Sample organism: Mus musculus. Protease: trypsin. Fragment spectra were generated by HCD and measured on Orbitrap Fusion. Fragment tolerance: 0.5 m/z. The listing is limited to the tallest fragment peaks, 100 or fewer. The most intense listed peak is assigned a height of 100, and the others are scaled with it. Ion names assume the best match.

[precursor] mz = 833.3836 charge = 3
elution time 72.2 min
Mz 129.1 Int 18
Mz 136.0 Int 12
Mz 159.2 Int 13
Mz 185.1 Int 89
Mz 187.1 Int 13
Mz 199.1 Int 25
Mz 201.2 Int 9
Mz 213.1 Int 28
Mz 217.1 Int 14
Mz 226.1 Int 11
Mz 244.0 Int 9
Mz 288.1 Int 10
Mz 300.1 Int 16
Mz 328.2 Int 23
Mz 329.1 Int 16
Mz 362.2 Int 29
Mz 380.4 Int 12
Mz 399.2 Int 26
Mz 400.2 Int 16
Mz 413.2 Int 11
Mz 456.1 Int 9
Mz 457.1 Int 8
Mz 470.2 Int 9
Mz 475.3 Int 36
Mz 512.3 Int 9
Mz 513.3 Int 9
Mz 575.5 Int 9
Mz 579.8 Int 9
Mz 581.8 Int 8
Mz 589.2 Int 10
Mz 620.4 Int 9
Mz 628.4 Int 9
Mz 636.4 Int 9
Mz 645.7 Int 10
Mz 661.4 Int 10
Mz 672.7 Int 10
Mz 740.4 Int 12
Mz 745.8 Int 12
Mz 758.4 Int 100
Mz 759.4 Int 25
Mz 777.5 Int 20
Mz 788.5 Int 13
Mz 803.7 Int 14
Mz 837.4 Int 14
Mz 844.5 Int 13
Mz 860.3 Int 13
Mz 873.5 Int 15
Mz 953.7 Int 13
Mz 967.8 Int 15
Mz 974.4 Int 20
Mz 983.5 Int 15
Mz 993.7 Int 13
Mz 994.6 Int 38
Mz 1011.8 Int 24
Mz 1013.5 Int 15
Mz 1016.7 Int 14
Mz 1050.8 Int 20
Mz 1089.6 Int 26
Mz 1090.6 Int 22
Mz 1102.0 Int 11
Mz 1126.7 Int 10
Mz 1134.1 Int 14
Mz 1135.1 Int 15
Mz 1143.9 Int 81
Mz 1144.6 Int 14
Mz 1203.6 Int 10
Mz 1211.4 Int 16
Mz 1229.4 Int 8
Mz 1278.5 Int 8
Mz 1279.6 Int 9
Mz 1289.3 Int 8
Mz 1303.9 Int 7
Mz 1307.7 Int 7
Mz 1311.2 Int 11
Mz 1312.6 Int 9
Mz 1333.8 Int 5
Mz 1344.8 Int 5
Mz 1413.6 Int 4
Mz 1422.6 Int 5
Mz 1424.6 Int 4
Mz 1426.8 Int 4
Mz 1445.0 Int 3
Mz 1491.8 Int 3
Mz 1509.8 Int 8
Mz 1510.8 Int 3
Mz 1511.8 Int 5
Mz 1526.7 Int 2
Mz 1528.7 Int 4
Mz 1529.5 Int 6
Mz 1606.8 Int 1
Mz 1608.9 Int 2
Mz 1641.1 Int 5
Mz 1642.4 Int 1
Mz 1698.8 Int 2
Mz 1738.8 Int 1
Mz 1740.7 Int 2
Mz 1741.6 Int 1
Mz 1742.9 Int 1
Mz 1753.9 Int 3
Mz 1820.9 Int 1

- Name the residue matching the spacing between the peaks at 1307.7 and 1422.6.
  Here the gap is 114.9, a match for aspartate (D) with its residue mass of 115.0.

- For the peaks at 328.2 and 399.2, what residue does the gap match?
  gap=71.0; residue=alanine (A); residue mass=71.0

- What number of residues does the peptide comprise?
  It has 24 residues.

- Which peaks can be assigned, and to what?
  y4 362.2, y5 +L 475.3, y7 +SV 661.4, y8 +P 758.4, y9 +D 873.5, y10 +T 974.4, y11 +D 1089.6, y13 +SM 1307.7, y14 +D 1422.6, y15 +S 1509.8, y20++ 1050.8, y22++ +DA 1143.9, b2 +LV 213.1, b3 +D 328.2, b4 +A 399.2, b5 +I 512.3, b12 1278.5, b16 1740.7, y1-H2O 129.1, y2-NH3 217.1, y8-H2O 740.4, y12-NH3 1203.6, a2 185.1, y3-NH3 or y6++ 288.1, y8 iso1 759.4, y11 iso1 1090.6, y15 iso1 1510.8, b16 iso1 1741.6

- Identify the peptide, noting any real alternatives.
  LVDAICDKMSDSMDTDPSVLGASK
Estimated confidence: 0.99

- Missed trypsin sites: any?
  1 in total, after K8.